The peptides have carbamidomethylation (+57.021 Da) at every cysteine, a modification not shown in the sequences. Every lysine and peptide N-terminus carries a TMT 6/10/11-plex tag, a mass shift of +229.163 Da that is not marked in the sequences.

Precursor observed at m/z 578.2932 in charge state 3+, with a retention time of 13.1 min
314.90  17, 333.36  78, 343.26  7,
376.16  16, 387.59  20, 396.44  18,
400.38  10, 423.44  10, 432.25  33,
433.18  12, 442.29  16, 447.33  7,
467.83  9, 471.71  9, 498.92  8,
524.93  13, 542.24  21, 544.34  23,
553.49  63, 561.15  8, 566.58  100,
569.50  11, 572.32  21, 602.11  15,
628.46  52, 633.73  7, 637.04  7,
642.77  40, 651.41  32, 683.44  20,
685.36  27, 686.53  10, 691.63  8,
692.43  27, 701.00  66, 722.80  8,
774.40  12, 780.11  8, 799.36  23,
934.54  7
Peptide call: VICDGCNGPVVGTR
Reliability: 99%
Mods: only the fixed ones; Monoisotopic mass: 1731.8599 Da; Mass error: -1.2 ppm; Explained intensity: 70%; Bonds covered: 9 of 13; From protein: Sequestosome-1 (SQSTM1, Q13501); Measured neutral mass: 1731.858 Da; Peptide ends: one end was not made by the enzyme; Stretches of unproven order: V1-I2, D4-G5, P9-V10, G12-T13
Annotated peaks:
314.90  17 = y6(2+), 333.36  78 = y3, 343.26  7 = y7(2+),
376.16  16 = ?, 387.59  20 = ?, 396.44  18 = ?,
400.38  10 = y8(2+), 423.44  10 = ?, 432.25  33 = y4,
433.18  12 = y4+i, 442.29  16 = b2, 447.33  7 = ?,
467.83  9 = ?, 471.71  9 = ?, 498.92  8 = ?,
524.93  13 = b7(2+), 542.24  21 = ?, 544.34  23 = b8-18(2+),
553.49  63 = b8(2+), 561.15  8 = ?, 566.58  100 = y11(2+),
569.50  11 = ?, 572.32  21 = parent-18(3+), 602.11  15 = ?,
628.46  52 = y6, 633.73  7 = ?, 637.04  7 = ?,
642.77  40 = ?, 651.41  32 = b10(2+), 683.44  20 = ?,
685.36  27 = y7, 686.53  10 = y7+i, 691.63  8 = ?,
692.43  27 = ?, 701.00  66 = b11(2+), 722.80  8 = ?,
774.40  12 = b5, 780.11  8 = b13(2+), 799.36  23 = y8,
934.54  7 = b6

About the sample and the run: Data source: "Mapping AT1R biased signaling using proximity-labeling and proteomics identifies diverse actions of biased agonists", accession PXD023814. The origin of the sample is Homo sapiens. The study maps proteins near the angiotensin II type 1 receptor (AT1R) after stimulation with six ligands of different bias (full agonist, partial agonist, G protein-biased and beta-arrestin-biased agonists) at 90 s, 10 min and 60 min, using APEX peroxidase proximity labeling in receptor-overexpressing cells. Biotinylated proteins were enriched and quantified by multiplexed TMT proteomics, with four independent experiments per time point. Experimental condition: material: cells (streptavidin-enriched proximity-labeled proteins); genotype: doxycycline-inducible AT1R-APEX overexpression; extract: biotin-streptavidin enrichment; method: TMT multiplexed labeling, Orbitrap. Protein cleavage by trypsin. Fragmentation was done with CID. Fragment masses are of low resolution, good to about 0.5 m/z.